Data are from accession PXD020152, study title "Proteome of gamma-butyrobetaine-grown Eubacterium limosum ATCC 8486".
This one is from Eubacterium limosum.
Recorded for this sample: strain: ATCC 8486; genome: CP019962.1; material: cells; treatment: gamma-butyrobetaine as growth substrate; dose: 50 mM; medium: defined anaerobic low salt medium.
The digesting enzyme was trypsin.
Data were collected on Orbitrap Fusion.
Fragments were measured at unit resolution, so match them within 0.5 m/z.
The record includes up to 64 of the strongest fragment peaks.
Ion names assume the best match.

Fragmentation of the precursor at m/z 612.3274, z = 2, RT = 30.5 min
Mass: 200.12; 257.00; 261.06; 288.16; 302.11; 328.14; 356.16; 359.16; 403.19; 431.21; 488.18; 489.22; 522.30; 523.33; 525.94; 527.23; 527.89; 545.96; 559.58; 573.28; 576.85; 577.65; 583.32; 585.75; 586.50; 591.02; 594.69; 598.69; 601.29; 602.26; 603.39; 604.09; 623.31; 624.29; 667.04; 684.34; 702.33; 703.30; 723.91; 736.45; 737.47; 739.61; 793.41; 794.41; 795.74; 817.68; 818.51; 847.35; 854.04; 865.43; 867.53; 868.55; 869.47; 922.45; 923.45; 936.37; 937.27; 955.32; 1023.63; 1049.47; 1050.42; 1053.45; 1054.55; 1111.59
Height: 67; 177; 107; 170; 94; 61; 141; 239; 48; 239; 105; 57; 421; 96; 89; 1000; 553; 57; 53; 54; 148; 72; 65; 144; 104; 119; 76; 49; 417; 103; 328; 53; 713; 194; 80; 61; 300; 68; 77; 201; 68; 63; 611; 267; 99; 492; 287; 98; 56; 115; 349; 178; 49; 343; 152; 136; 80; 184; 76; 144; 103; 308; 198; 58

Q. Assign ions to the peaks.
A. y(2) at 288.16; y(3) at 359.16; y(4) at 522.30; y(5) at 623.31; y(6) at 736.45; y(7) at 793.41; y(8) at 922.45; y(9) at 1053.45; y(9)++ at 527.23; y(10)++ at 576.85; b(3) at 302.11; b(4) at 431.21; b(5) at 488.18; b(6) at 601.29; b(7) at 702.33; b(8) at 865.43; b(9) at 936.37; b(10) at 1049.47; b(6)-H2O at 583.32; b(7)-H2O at 684.34; b(8)-H2O at 847.35; a(4) at 403.19; a(6) at 573.28; precursor-H2O++ at 603.39; y(4) isotope at 523.33; b(6) isotope at 602.26; y(5) isotope at 624.29; b(7) isotope at 703.30; y(6) isotope at 737.47; y(7) isotope at 794.41; y(8) isotope at 923.45; b(9) isotope at 937.27; b(10) isotope at 1050.42; y(9) isotope at 1054.55

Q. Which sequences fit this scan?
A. AVMEGITYALR
Confidence in the match: firm, 99%